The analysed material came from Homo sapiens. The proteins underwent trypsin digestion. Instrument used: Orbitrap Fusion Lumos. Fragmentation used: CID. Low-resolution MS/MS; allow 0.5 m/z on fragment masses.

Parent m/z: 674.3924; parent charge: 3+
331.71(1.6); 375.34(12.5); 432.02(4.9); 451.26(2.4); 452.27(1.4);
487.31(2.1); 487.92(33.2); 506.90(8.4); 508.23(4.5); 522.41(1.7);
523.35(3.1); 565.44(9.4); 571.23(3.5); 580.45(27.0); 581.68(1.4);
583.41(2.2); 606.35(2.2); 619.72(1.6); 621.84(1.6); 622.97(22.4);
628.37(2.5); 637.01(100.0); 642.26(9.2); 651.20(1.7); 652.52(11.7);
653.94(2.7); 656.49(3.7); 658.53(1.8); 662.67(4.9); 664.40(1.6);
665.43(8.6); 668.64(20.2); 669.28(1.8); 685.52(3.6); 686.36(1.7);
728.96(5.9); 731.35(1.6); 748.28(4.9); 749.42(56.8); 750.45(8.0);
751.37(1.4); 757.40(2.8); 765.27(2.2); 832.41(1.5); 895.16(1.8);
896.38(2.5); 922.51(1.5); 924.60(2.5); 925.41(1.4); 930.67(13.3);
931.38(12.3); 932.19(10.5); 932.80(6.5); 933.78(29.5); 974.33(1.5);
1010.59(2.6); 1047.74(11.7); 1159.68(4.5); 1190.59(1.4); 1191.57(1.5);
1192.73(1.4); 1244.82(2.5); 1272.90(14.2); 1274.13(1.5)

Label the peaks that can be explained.
| m/z | ion |
|---|---|
| 375.34 | y5(2+) |
| 432.02 | y6(2+) |
| 451.26 | y1 |
| 487.92 | b6(2+) |
| 523.35 | b7(2+) |
| 565.44 | y3 |
| 580.45 | b8(2+) |
| 637.01 | b9(2+) |
| 652.52 | y4 |
| 668.64 | p-H2O(3+) |
| 685.52 | b10(2+) |
| 728.96 | b11(2+) |
| 749.42 | y5 |
| 750.45 | y5 isotope |
| 757.40 | b12(2+) |
| 1047.74 | y8 |
| 1159.68 | b8 |
| 1272.90 | b9 |

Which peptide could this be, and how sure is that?
[+304.2071]-RIPSTDANLPSGGK[+304.2071] (very high, 99%)

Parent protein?
Ras-related protein Rab-22A (RAB22A, Q9UL26), residues 165 to 178.

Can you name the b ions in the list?
b6, b7, b8, b9, b10, b11 and b12.